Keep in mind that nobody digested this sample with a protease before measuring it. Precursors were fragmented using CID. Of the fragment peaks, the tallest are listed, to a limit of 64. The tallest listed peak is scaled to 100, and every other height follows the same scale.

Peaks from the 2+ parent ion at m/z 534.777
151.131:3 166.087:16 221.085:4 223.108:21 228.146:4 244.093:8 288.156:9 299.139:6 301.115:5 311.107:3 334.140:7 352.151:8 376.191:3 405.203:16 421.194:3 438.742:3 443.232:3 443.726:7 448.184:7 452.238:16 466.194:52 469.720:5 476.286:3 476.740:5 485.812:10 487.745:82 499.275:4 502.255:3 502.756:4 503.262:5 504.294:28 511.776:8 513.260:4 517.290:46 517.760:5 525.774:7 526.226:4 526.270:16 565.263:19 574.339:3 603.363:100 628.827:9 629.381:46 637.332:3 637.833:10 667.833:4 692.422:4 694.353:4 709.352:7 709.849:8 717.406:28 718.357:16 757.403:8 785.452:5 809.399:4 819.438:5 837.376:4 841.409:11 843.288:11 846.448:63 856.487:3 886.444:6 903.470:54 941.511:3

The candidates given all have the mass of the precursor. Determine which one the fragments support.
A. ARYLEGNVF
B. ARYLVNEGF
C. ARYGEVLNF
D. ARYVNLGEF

Best fit: B

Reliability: 99%
Labelled peaks: [(166.087, "y1"), (223.108, "y2"), (228.146, "b2"), (244.093, "int. NE"), (301.115, "int. NEG"), (334.140, "y3-H2O"), (352.151, "y3"), (443.232, "b8-H2O++"), (443.726, "b8-NH3++"), (448.184, "y4-H2O"), (452.238, "b8++"), (466.194, "y4"), (504.294, "b4"), (525.774, "precursor-H2O++"), (526.270, "precursor-NH3++"), (565.263, "y5"), (603.363, "b5"), (717.406, "b6"), (841.409, "y7"), (846.448, "b7"), (886.444, "b8-NH3"), (903.470, "b8")]